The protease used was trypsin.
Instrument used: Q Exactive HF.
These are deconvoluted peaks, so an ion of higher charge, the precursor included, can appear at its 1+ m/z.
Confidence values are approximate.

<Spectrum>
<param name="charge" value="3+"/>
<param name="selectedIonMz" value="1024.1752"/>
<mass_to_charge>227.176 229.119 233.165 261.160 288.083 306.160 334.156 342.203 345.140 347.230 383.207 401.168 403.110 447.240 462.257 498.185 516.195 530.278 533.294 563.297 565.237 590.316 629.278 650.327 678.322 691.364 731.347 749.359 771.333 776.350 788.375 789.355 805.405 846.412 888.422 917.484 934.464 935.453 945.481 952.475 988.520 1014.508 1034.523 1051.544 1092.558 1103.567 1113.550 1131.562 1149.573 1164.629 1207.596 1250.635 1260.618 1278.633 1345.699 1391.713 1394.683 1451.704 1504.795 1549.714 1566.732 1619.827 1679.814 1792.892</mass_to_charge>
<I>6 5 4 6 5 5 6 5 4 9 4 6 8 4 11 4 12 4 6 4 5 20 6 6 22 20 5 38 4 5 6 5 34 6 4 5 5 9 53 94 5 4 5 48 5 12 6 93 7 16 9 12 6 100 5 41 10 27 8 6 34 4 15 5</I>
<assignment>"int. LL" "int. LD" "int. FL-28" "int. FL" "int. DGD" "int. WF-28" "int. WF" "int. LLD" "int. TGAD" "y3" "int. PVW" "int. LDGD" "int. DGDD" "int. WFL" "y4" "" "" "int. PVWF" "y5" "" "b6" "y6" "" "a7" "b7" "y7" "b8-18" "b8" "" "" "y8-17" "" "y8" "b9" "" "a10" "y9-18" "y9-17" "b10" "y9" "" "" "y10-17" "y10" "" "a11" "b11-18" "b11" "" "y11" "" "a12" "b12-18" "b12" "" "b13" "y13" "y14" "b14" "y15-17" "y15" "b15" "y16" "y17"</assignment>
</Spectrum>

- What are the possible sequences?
  ADGSPHIAPVWFLLDGDDLVFNTGADTVK
Estimated confidence: 99%

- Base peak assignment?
  The peak at m/z 1278.633 comes from b12, that is, the first 12 residues (ADGSPHIAPVWF), charge 1+.

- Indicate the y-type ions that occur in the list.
  y3, y4, y5, y6, y7, y8, y9, y10, y11, y13, y14, y15, y16 and y17.

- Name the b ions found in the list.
  b6, b7, b8, b9, b10, b11, b12, b13, b14 and b15.